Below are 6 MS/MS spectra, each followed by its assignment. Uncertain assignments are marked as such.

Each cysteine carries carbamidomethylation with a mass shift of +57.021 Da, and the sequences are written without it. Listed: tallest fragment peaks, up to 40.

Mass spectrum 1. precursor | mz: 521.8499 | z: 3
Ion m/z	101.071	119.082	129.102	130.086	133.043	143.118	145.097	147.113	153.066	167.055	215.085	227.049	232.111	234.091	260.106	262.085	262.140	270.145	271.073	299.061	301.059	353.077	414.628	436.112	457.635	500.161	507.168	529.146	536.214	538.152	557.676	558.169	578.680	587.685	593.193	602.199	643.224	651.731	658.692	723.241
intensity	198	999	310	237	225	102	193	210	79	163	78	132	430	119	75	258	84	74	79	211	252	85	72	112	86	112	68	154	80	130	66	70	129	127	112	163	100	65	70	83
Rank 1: TCVADENAENCDK + a calcium ion in place of two protons (+37.947 Da) (site open)
Reliability: low, 40%
Not ruled out: something else - low, 60%
Peak identities:
y1-H2O	129.102
b2	262.085
y1-NH3	130.086
Imm-C(cam)	133.043
y1	147.113
y10++	602.199
a2	234.091
y8-H2O++	500.161
y10-H2O++	593.193
y11-NH3++	643.224
int(E(ca)NA)	353.077
y2	262.140
y12-NH3++	723.241
y4	536.214
y9-NH3++	558.169
y9-H2O++	557.676
y11++	651.731

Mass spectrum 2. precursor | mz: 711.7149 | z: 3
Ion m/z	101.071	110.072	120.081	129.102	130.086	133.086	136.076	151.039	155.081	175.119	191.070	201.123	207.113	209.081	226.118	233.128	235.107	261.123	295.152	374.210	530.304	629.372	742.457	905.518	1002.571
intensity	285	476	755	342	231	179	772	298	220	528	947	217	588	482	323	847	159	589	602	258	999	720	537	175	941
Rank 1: SFGDLQEQLLPYLVGVAQR
Reliability: high, 90%
Precursor error: -1.7 ppm
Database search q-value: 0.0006
Peak identities:
y5	530.304
y9	1002.571
int(PY-CO)	233.128
Imm-Y	136.076
Imm-F	120.081
y6	629.372
int(PY)	261.123
a2	207.113
y7	742.457
y1	175.119
Imm-Q	101.071
y3	374.210
y8	905.518
b2	235.107

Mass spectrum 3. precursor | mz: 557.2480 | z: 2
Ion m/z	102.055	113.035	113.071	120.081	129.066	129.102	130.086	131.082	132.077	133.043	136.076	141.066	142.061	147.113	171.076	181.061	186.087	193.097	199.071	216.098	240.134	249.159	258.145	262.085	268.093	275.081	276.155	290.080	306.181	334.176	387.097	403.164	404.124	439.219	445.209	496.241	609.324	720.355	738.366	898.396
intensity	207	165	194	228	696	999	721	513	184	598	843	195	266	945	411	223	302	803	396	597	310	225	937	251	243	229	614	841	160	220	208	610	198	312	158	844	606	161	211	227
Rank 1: no peptide assigned

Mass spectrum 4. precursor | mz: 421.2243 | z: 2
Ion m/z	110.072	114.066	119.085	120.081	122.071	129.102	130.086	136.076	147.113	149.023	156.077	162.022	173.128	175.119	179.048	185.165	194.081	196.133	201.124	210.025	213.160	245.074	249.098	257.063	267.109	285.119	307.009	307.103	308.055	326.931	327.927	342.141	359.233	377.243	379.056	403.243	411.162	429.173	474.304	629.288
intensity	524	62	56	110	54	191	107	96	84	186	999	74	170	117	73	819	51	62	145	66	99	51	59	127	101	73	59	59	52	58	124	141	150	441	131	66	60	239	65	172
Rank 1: VISLSGEH
Reliability: very high, 99%
Precursor error: -0.1 ppm
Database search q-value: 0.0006
Peptide ends: one end was not made by the enzyme
Peak identities:
y1	156.077
a2	185.165
Imm-H	110.072
y4	429.173
y6	629.288
int(IS-CO)	173.128
int(IS)	201.124
y3	342.141
y2-H2O	267.109
b2	213.160
y2	285.119
y4-H2O	411.162

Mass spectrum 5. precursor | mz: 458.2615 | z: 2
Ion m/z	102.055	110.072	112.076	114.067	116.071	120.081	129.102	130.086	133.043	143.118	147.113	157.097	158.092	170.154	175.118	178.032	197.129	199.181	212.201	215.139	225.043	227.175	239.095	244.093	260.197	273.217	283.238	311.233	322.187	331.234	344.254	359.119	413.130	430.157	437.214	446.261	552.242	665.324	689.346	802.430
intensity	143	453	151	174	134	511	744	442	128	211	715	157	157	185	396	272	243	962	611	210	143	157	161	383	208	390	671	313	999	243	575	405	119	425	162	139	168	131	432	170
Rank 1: LLNEDALK
Reliability: very high, 99%
Precursor error: +1.3 ppm
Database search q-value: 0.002
Peptide ends: one end was not made by the enzyme
Peak identities:
a2	199.181
y1-H2O	129.102
y1	147.113
y1-NH3	130.086
y6	689.346
int(NEDA)	430.157
int(NED)	359.119
y3	331.234
y2	260.197
y7	802.430
b2	227.175
Imm-E	102.055
y4	446.261

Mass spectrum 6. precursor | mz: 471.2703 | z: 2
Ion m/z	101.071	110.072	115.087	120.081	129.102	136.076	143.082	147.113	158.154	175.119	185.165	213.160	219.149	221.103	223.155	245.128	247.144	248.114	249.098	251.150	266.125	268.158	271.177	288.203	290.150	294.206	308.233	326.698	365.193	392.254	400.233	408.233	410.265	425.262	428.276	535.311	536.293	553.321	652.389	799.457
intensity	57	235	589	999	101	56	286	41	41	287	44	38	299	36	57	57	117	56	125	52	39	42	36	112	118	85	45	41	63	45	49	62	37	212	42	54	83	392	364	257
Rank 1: (carb)-VFVQHIR
Reliability: high, 90%
Precursor error: +1.9 ppm
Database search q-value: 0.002
Protein: Alpha-2u globulin (Mup4l4, F7EMS3)
Taxon: Rattus norvegicus
Peak identities:
Imm-F	120.081
a1	115.087
y4	553.321
y5	652.389
int(FV-CO)	219.149
y1	175.119
b1	143.082
y6	799.457
Imm-H	110.072
y3	425.262
b2	290.150
int(FV)	247.144
y2	288.203
y4-NH3	536.293
int(VQH)	365.193
y3-NH3	408.233
Imm-Q	101.071
int(HI-CO)	223.155
y4-H2O	535.311
int(HI)	251.150
y6++	400.233
y5++	326.698
int(QH)	266.125
y2-NH3	271.177

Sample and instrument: The biological material was derived from Rattus norvegicus. Scent marks, urine or clitoral gland extracts diluted in 25 mM ammonium bicarbonate, in-solution trypsin digestion; nanoLC C18 (50 cm) 3-40% acetonitrile gradient, Q Exactive or Q Exactive HF, DDA top-10 HCD, label-free quantification. The protease here was trypsin.